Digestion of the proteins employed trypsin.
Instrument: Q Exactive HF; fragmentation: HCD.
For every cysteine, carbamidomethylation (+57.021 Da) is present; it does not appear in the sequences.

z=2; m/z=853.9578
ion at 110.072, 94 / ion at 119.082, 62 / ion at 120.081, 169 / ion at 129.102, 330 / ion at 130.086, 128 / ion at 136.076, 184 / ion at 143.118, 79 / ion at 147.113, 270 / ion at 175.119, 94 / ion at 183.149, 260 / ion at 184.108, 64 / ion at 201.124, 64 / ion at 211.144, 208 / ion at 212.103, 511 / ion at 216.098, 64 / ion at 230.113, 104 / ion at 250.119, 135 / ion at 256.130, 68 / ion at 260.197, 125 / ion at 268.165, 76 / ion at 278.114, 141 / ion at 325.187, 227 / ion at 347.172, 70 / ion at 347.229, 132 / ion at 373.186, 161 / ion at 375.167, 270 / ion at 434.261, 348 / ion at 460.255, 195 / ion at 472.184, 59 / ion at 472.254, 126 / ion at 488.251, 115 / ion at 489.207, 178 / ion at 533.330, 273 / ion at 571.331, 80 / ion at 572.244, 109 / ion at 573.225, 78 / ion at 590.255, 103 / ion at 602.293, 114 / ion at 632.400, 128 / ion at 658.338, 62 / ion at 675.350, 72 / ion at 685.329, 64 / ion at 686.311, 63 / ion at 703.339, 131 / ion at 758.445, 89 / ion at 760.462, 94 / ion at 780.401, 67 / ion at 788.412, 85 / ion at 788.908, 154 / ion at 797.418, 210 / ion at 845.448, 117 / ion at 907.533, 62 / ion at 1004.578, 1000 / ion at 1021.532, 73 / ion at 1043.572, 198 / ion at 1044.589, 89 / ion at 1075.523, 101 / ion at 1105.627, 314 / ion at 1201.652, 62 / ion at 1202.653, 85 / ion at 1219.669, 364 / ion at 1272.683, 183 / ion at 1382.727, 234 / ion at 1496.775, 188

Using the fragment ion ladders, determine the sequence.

The precursor ion (m/z 853.9578, charge 2+) has a neutral mass of 1705.901 Da.

y ladder (C-terminus first), start = water + proton (19.018):
y1 147.113: +128.095 = K
y2 260.197: +113.084 = L/I
y3 347.229: +87.032 = S
y4 434.261: +87.032 = S
y5 533.330: +99.069 = V
y6 632.400: +99.070 = V
y7 760.462: +128.062 = Q
y8 907.533: +147.071 = F
y9 1004.578: +97.045 = P
y10 1105.627: +101.049 = T
y11 1219.669: +114.042 = N
y12 1382.727: +163.058 = Y
y13 1496.775: +114.048 = N
Difference between MH+ and the last y ion: 210.13 = perhaps L/I + P (order unknown)

b series read N-terminus first; origin at a proton (1.007):
b2 211.144: +210.137 = perhaps L/I + P (order unknown)
b3 325.187: +114.043 = N
b4 488.251: +163.064 = Y
b5 602.293: +114.042 = N
b6 703.339: +101.046 = T
b? 1075.523: +372.184 = an unresolved gap

That gives [210.137 Da]NYNTPFQVVSSLK; these steps do not settle the rest. L is written for L/I.

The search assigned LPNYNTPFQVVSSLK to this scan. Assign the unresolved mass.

210.137: LP, 210.137 by calculation
The whole peptide comes to 1705.904 Da, against 1705.901 measured.

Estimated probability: 99%
Fragment ions:
mz,ion
1004.578,y9
212.103,internal PN
1219.669,y11
434.261,y4
129.102,y1-H2O
1105.627,y10
533.330,y5
147.113,y1
375.167,internal PNY
183.149,a2
1382.727,y12
325.187,b3
797.418,y14++
211.144,b2
460.255,a4
1496.775,y13
136.076,imm(Y)
489.207,internal PNYN
120.081,imm(F)
373.186,internal PFQ
788.908,y14-NH3++
278.114,internal NY
250.119,internal NY-CO
347.229,y3
703.339,b6
632.400,y6
130.086,y1-NH3
472.254,internal PFQV
260.197,y2
845.448,parent-NH3++
488.251,b4
602.293,b5
590.255,internal PNYNT
1075.523,b9
760.462,y7
788.412,y14-H2O++
1202.653,y11-H2O 13C
675.350,a6
184.108,internal PN-CO
201.124,internal SL
685.329,b6-H2O
216.098,internal NT
686.311,b6-NH3
1201.652,y11-H2O
907.533,y8